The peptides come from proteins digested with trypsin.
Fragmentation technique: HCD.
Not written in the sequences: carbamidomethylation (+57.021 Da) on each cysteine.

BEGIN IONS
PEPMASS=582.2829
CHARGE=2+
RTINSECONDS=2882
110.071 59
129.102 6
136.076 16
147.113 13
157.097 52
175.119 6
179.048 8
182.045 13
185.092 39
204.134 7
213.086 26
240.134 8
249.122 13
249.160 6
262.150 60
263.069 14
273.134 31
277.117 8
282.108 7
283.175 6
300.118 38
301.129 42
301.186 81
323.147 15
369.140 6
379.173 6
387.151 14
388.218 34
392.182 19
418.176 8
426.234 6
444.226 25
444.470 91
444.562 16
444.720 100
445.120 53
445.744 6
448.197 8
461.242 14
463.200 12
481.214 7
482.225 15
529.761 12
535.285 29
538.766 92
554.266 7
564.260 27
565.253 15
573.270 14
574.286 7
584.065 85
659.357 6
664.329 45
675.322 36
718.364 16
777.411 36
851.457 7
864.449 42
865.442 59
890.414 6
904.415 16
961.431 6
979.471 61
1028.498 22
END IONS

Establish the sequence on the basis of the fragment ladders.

Precursor neutral mass is 1162.551 Da (m/z 582.2829, charge state 2+).

y ladder as read from the C-terminus, with water plus a proton (19.018) as the base:
y1 147.113: +128.095 = K
y2 204.134: +57.021 = G
y3 301.186: +97.052 = P
y4 388.218: +87.032 = S
y5 535.285: +147.067 = F
y6 664.329: +129.044 = E
y7 777.411: +113.082 = L/I
y8 864.449: +87.038 = S
y9 979.471: +115.022 = D
Last y ion to whole peptide (MH+): 184.09 = a gap consistent with P + S

b fragments, read from the N-terminus, starting with one proton (1.007):
b2 185.092: +184.085 = a gap consistent with P + S
b3 300.118: +115.026 = D
b4 387.151: +87.033 = S

Together the steps give [gap 184.085]DSLEFSPGK, with each open stretch written as its mass. Each L may be isoleucine.

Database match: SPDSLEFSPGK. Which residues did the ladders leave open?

184.085: SP, 184.085 by calculation
The whole peptide comes to 1162.551 Da, against 1162.551 measured.

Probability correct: 0.99
Peak annotations: 538.766 (y10^2), 301.186 (y3), 979.471 (y9), 157.097 (a2), 664.329 (y6), 864.449 (y8), 185.092 (b2), 300.118 (b3), 777.411 (y7), 388.218 (y4), 535.285 (y5), 482.225 (b5-18), 573.270 (prec-18^2), 387.151 (b4), 147.113 (y1), 529.761 (y10-18^2), 204.134 (y2), 282.108 (b3-18), 283.175 (y3-18), 369.140 (b4-18), 129.102 (y1-18)